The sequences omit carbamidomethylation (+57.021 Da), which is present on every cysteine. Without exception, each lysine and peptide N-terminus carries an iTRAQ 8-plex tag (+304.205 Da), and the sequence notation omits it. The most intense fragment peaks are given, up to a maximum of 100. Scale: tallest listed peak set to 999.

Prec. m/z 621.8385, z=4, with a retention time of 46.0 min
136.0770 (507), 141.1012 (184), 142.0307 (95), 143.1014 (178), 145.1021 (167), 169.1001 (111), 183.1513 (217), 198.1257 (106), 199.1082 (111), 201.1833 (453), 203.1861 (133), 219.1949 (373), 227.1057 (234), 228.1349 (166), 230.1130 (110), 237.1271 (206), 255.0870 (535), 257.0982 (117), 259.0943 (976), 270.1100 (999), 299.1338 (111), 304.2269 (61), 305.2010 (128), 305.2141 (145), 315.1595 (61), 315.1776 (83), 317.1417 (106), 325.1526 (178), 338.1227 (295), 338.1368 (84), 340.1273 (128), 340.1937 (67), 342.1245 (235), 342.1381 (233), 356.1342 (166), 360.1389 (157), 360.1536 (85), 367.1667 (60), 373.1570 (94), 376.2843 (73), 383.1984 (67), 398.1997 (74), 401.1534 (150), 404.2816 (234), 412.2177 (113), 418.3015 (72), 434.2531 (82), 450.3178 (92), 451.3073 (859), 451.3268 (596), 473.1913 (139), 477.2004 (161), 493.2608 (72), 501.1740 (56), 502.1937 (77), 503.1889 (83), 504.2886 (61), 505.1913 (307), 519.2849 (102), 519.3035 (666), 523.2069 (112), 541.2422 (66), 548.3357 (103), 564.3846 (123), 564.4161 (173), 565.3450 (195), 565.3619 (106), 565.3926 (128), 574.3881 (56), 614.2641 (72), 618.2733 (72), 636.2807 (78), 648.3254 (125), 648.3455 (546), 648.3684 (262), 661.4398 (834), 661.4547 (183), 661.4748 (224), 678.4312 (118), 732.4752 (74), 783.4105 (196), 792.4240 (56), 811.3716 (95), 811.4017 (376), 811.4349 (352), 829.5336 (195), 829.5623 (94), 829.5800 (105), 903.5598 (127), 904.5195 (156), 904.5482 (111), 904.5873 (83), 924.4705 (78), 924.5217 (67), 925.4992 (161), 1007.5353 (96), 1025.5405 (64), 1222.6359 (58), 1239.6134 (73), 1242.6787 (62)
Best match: VDEYITQSLNLPEINK [very strong]
Formula: C97[13C]14H182N26[15N]2O35 | Matched intensity: 20% | Cleavages seen: 8 of 15 | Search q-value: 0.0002 | Source protein: S-(hydroxymethyl)glutathione dehydrogenase (Ahy_B02g058895, A0A445AFM7) | Position in protein: 345-360 | Taxon: Arachis hypogaea | Observed mass: 2483.325 Da
Marked peaks:
ion	m/z
y1	451.33
y2	565.36
y5	904.55
b1	404.28
b2	519.30
b3	648.35
b4	811.40
b6	1025.54
y2-17	548.34
b6-18	1007.54
b8-18	1222.64
a1	376.28
immonium Y	136.08
intact tag	305.21

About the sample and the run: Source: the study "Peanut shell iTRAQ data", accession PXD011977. Sample organism: Arachis hypogaea. Proteomic identification and quantitation of peanut shells under different treatment conditions. Samples were iTRAQ-labelled, pooled into two multiplexed sets, and each set was separated into high-pH reversed-phase fractions analysed by LC-MS/MS. enzyme=trypsin. Acquired on TripleTOF 5600.